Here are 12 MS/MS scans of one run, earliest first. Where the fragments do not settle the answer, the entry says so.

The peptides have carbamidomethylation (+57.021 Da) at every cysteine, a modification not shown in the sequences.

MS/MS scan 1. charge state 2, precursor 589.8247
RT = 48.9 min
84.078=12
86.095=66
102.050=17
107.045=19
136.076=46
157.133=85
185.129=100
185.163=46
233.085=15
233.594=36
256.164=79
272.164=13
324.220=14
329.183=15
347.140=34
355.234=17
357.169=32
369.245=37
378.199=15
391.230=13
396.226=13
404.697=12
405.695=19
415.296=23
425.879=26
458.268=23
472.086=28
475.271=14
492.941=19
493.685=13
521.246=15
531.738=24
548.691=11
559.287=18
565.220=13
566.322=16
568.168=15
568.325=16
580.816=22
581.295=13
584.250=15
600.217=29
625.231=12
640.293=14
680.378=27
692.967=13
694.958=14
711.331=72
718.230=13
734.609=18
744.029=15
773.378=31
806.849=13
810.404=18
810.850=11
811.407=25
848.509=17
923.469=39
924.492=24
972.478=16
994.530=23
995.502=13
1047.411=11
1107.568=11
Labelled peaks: 86.095: Imm-L/I, 136.076: Imm-Y, 157.133: a2, 185.129: b2, 256.164: b3, 329.183: y3-H2O, 369.245: b4, 580.816: precursor-H2O^2+, 711.331: y6, 810.404: y7, 923.469: y8, 994.530: y9
Peptide candidates: {"ALALVNSYAEK": "35%"}

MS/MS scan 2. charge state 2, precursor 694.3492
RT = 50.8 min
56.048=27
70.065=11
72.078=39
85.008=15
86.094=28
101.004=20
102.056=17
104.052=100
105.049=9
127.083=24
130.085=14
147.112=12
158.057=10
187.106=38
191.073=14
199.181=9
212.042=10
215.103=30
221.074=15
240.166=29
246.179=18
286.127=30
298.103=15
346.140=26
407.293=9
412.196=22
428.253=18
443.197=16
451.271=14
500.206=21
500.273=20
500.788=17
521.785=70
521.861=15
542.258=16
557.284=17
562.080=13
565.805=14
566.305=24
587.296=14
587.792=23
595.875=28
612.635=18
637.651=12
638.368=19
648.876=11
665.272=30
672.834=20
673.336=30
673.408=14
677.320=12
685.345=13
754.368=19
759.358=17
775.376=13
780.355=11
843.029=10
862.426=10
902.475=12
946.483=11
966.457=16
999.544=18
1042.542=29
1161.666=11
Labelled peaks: 70.065: Imm-P, 72.078: Imm-V, 86.094: Imm-L/I, 104.052: Imm-M, 130.085: y1-NH3, 147.112: y1, 187.106: a2, 215.103: b2, 246.179: y2, 346.140: b3, 443.197: b4, 500.206: b5, 521.785: y9^2+, 587.296: y10^2+, 685.345: precursor-H2O^2+, 775.376: y6, 1042.542: y9
Peptide candidates: {"VDMPGLDK[Carbamyl]QDVK": "40%"}

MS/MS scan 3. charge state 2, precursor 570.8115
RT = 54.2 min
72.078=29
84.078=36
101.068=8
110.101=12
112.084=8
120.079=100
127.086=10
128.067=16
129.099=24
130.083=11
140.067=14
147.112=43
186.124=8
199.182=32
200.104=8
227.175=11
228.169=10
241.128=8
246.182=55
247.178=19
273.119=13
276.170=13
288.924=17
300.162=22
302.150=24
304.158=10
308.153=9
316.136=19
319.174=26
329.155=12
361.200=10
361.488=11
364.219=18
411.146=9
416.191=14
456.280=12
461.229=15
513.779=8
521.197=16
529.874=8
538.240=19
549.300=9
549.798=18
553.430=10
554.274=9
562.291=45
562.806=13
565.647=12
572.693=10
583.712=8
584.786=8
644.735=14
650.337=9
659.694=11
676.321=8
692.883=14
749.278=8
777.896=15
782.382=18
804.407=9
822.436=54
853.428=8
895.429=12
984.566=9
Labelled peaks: none made
Peptide candidates: unassigned

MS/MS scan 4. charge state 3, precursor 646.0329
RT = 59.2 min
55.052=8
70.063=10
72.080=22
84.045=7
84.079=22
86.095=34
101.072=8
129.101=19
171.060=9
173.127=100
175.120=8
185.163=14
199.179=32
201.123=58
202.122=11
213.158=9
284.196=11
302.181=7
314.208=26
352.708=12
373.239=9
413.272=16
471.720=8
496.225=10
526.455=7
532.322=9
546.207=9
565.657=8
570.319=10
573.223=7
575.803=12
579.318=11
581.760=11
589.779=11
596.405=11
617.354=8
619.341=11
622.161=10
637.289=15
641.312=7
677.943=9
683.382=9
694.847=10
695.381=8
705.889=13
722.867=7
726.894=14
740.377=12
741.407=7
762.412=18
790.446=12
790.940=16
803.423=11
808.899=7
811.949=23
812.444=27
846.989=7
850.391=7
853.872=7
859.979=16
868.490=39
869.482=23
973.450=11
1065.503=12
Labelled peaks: 72.080: Imm-V, 84.045: Imm-E-H2O, 86.095: Imm-L/I, 173.127: a2, 201.123: b2, 213.158: internal-VI, 284.196: internal-IVA, 314.208: b3, 413.272: b4, 532.322: b11^2+, 619.341: y11^2+, 683.382: y13^2+, 726.894: y14^2+, 762.412: y15^2+, 811.949: y16^2+, 812.444: y16^2+ isotope, 859.979: y17-NH3^2+, 868.490: y17^2+
Peptide candidates: {"TVIVASGAVKHEDIVGAVK[Carbamyl]": "30%", "TVIVASGAVK[Carbamyl]HEDIVGAVK": "5%"}
Localization is not certain.

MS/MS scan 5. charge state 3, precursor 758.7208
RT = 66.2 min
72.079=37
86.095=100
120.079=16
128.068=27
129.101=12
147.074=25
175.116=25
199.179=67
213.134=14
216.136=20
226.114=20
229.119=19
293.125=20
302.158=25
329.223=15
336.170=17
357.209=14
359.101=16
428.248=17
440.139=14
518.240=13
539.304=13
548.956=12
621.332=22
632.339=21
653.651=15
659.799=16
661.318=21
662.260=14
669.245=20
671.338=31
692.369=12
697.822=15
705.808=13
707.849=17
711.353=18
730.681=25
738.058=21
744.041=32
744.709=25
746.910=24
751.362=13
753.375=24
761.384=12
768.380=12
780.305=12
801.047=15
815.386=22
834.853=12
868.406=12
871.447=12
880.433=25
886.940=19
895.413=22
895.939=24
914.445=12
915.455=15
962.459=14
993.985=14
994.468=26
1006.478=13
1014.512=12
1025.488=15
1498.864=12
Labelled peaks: none made
Peptide candidates: no peptide assigned

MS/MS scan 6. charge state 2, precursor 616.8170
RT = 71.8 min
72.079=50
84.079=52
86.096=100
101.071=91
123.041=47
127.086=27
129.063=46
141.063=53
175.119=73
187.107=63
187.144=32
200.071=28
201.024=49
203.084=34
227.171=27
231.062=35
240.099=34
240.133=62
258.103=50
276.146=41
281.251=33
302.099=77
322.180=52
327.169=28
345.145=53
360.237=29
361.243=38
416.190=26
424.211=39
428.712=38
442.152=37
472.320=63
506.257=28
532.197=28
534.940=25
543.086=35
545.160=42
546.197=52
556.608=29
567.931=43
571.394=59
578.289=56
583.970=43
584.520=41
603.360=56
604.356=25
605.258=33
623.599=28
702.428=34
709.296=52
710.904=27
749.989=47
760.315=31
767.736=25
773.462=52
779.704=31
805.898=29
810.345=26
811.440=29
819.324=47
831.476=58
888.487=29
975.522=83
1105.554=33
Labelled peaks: 72.079: Imm-V, 86.096: Imm-L/I, 175.119: y1, 302.099: b3, 472.320: y4, 603.360: y5, 760.315: b7, 831.476: y7
Peptide candidates: {"ADDVDLMIIAR via the M+1 peak": "90%"}

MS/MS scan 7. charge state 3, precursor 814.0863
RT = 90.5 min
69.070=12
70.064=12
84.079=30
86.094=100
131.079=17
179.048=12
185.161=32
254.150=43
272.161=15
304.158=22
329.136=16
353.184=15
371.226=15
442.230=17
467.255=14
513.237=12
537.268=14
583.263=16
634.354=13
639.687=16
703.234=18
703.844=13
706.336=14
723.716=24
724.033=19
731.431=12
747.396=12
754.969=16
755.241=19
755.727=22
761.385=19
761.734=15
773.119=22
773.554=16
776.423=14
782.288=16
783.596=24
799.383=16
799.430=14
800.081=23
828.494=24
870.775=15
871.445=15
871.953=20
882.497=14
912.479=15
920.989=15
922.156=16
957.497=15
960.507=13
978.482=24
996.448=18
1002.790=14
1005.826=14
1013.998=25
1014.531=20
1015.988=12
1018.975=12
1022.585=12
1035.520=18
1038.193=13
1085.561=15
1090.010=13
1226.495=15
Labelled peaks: 70.064: Imm-P, 86.094: Imm-L/I, 131.079: a2, 254.150: b3-H2O, 272.161: b3, 371.226: b4, 442.230: internal-LVND, 467.255: b5-H2O, 583.263: b6-NH3, 731.431: y7, 828.494: y8, 871.445: y15^2+, 871.953: y15^2+ isotope, 912.479: y16-NH3^2+, 920.989: y16^2+, 978.482: y17^2+, 1035.520: y18^2+
Peptide candidates: {"ASLVNDVDDVEK[Carbamyl]HFPGTLTAIR": "35%"}

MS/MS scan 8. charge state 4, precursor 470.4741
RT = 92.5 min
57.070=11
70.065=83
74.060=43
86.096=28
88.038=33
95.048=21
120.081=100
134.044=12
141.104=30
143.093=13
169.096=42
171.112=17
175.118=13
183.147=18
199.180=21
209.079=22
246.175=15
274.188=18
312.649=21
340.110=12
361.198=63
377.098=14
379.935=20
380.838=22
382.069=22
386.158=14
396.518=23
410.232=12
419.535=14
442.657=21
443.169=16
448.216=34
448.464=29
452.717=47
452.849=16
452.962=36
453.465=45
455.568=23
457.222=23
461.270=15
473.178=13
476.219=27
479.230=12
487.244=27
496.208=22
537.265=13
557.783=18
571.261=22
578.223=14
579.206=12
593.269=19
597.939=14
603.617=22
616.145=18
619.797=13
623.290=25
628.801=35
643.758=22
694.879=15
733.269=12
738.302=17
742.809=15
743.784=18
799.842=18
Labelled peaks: 70.065: Imm-P, 74.060: Imm-T, 86.096: Imm-L/I, 88.038: Imm-D, 120.081: Imm-F, 141.104: a2, 169.096: b2, 175.118: y1, 361.198: y2, 476.219: y3, 578.223: y9-NH3^2+, 579.206: internal-PTND[Cation:Ca]L, 623.290: y4, 643.758: y10^2+, 738.302: y5, 742.809: y12^2+
Peptide candidates: {"APILPTNDLPADFDWR + a calcium ion in place of two protons (+37.947 Da) (site open)": "40%"}

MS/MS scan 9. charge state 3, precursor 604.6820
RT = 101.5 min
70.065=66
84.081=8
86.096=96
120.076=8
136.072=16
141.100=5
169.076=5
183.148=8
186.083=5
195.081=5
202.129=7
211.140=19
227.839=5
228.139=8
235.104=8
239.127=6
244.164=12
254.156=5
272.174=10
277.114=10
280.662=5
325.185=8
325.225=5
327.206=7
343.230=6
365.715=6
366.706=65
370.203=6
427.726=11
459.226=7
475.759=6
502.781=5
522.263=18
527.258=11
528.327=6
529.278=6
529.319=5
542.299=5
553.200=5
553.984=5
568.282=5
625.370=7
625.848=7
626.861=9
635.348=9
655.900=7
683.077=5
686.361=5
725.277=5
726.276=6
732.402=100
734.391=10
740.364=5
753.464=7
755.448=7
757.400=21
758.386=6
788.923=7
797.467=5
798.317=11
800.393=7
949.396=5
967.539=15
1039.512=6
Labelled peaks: 70.065: Imm-P, 86.096: Imm-L/I, 272.174: a2, 366.706: y6^2+, 370.203: b7-H2O^2+, 427.726: b8^2+, 475.759: b9-NH3^2+, 522.263: y4, 542.299: b4, 626.861: y12-H2O^2+, 635.348: y5, 686.361: b6, 732.402: y6, 740.364: b7-NH3, 757.400: b7, 967.539: b9
Peptide candidates: {"LWAK[Carbamyl]SGAPLIPLAEFR": "40%", "[Carbamyl]-LWAKSGAPLIPLAEFR": "35%"}
Localization is not certain.

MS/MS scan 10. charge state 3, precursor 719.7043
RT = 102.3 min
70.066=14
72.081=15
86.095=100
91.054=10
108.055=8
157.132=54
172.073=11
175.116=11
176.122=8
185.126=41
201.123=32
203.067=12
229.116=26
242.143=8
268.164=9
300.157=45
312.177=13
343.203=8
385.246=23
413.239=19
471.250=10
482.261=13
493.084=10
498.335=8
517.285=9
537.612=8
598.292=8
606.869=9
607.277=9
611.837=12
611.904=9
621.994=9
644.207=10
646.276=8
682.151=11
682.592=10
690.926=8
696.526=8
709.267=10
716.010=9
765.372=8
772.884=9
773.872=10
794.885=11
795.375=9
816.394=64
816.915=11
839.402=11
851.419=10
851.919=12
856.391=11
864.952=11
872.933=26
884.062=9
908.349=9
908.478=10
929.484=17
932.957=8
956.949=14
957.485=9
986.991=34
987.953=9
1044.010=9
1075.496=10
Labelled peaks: 86.095: Imm-L/I, 157.132: a2, 175.116: y1, 185.126: b2, 201.123: internal-LS, 203.067: internal-SD, 300.157: b3, 312.177: y2, 385.246: a4, 413.239: b4, 772.884: y12^2+, 816.394: y13^2+, 856.391: y6-H2O, 872.933: y14^2+, 929.484: y15^2+, 986.991: y16^2+, 1075.496: y8
Peptide candidates: {"ALDILSDILQNSK[Carbamyl]FDEHR": "25%"}

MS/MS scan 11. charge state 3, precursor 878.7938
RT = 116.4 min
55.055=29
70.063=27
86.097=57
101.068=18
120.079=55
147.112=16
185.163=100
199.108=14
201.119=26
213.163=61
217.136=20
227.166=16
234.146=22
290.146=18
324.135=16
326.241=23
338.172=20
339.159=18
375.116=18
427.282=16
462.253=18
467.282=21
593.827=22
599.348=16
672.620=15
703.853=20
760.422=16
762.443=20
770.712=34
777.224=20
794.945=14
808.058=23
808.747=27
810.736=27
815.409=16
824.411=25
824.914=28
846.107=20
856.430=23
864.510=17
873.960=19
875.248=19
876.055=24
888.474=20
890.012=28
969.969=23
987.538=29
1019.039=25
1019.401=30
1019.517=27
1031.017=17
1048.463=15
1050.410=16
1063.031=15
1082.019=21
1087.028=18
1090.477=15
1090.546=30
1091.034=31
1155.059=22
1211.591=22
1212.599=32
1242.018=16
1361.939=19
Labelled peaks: 70.063: Imm-P, 86.097: Imm-L/I, 120.079: Imm-F, 147.112: y1, 185.163: a2, 213.163: b2, 234.146: y2, 326.241: b3, 462.253: y4, 599.348: b6, 760.422: y7, 888.474: y8, 969.969: y17^2+, 987.538: y9, 1082.019: y20-NH3^2+, 1090.546: y20^2+, 1155.059: y21^2+, 1211.591: y22^2+
Peptide candidates: {"VILEGSPESPLDFIQVQIANVESK + a sodium ion in place of a proton (+21.982 Da) (site open)": "40%"}

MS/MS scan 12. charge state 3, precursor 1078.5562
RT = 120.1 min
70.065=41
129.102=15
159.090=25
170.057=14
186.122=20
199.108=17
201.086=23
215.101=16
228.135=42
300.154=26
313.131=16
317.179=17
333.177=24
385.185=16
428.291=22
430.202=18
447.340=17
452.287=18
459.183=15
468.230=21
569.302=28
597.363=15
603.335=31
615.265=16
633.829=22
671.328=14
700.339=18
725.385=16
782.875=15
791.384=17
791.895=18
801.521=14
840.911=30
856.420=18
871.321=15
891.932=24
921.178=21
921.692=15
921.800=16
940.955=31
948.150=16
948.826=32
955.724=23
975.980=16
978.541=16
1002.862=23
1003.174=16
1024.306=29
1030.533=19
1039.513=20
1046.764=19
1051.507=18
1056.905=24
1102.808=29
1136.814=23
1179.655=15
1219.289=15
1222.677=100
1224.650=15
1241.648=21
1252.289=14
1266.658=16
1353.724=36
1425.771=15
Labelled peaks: 70.065: Imm-P, 129.102: y1-H2O, 159.090: Imm-W, 186.122: y2-H2O, 215.101: b2, 300.154: internal-VEA, 333.177: y3, 569.302: b11^2+, 603.335: y10-NH3^2+, 633.829: b12^2+, 671.328: b6, 782.875: b14-NH3^2+, 791.384: b14^2+, 840.911: b15^2+, 940.955: b17^2+, 975.980: y16-NH3^2+, 1222.677: y10, 1266.658: b12, 1353.724: y11
Peptide candidates: {"VDVDELKPVAAEWEVEAMPTFLFLK[Carbamyl]EGK": "20%", "VDVDELKPVAAEWEVEAMPTFLFLKEGK[Carbamyl]": "15%"}
Localization is not certain.

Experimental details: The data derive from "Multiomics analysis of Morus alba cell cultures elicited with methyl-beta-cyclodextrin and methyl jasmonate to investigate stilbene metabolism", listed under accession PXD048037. Species sampled: Morus alba. Recorded for this sample: material: suspension culture cells; extract: total protein, phenol extraction, tryptic digest. Protease: trypsin. Measured on 6550 iFunnel Q-TOF LC/MS (CID).